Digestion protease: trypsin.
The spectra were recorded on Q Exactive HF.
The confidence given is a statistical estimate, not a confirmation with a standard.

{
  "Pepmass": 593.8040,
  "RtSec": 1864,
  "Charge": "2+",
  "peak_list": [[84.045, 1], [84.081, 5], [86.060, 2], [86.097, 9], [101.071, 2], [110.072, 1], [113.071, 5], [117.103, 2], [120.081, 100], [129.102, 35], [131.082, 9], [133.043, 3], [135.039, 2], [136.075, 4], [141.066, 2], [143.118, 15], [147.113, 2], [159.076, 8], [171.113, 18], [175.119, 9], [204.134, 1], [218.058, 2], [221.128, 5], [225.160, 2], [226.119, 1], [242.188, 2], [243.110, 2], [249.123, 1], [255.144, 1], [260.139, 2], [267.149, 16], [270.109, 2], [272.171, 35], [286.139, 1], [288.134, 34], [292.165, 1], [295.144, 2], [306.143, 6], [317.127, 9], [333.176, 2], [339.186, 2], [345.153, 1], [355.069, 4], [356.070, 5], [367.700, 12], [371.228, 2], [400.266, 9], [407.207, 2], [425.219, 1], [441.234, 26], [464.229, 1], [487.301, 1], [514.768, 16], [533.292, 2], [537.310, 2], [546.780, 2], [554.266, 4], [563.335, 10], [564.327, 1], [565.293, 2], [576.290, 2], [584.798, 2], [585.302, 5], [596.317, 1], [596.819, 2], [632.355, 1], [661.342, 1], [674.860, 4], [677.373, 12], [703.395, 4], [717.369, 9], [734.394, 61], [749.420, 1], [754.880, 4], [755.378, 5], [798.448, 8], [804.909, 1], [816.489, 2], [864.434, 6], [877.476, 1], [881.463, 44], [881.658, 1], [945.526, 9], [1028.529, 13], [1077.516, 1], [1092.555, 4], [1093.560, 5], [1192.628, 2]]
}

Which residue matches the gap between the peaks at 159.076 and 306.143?
Measured gap 147.067 versus residue mass 147.068: a match to phenylalanine (F).

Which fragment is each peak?
84.08 -> K-NH3 immonium; 120.08 -> F immonium; 131.08 -> a(2); 136.08 -> Y immonium; 141.07 -> b(2)-H2O; 159.08 -> b(2); 175.12 -> y(1); 221.13 -> internal TF-CO; 249.12 -> internal TF; 255.14 -> y(2)-NH3; 267.15 -> internal FF-CO; 272.17 -> y(2); 288.13 -> b(3)-H2O; 292.17 -> internal YK; 295.14 -> internal FF; 306.14 -> b(3); 339.19 -> y(5)(2+); 367.70 -> y(6)(2+); 400.27 -> y(3); 441.23 -> y(7)(2+); 514.77 -> y(8)(2+); 563.34 -> y(4); 565.29 -> y(9)(2+); 584.80 -> prec-H2O(2+); 677.37 -> y(5); 717.37 -> y(6)-NH3; 734.39 -> y(6); 864.43 -> y(7)-NH3; 881.46 -> y(7); 1028.53 -> y(8)

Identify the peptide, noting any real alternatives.
GTFFGNYKPR
Probability: 99%
Lower-ranked matches: none

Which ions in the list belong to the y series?
y1, y2, y3, y4, y5, y6, y7, y8 and y9.

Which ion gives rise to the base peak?
m/z 120.081 is F immonium: the immonium ion of phenylalanine.

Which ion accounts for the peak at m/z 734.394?
m/z 734.394, ion y(6), the last 6 residues (GNYKPR), charge 1+.